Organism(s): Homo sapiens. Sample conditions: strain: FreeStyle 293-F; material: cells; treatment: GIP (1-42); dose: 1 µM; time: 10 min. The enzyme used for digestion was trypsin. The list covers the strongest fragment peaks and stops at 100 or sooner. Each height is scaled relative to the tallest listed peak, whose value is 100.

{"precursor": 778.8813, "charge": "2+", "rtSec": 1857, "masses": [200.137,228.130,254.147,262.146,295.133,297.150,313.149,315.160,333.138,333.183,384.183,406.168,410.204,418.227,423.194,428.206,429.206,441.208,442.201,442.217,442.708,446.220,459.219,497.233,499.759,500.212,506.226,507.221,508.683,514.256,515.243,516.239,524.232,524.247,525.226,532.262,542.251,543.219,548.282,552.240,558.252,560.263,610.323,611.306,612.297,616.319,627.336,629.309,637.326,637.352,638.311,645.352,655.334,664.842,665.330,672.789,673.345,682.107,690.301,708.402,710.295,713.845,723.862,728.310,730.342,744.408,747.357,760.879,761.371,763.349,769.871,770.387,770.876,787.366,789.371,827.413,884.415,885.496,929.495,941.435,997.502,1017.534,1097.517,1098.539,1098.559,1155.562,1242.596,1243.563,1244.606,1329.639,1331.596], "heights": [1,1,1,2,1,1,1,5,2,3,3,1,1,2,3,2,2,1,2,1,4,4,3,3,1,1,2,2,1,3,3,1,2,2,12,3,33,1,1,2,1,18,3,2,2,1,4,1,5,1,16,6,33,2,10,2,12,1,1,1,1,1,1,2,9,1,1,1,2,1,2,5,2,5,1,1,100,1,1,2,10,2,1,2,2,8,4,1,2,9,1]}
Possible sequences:
1) [Carbamidomethyl]-GLSSGTLPGPGNEASR 70%
Measured neutral mass: 1555.748 Da
Ions assigned: a2 200.14 | b2 228.13 | y2 262.15 | b3-H2O 297.15 | b3 315.16 | int SSGT 333.14 | y3 333.18 | b4-H2O 384.18 | int PGPGN 423.19 | b5-H2O 441.21 | y9 2+ 442.71 | b5 459.22 | b6-H2O 542.25 | int PGPGNE 552.24 | y5-H2O 558.25 | b6 560.26 | a7 645.35 | b7-H2O 655.33 | y14 2+ 665.33 | b7 673.35 | y7 730.34 | prec-H2O 2+ 769.87 | prec-NH3 2+ 770.39 | y8 787.37 | b9 827.41 | y9 884.42 | y10 997.50 | y11 1098.56 | y12 1155.56 | y13 1242.60 | y14 1329.64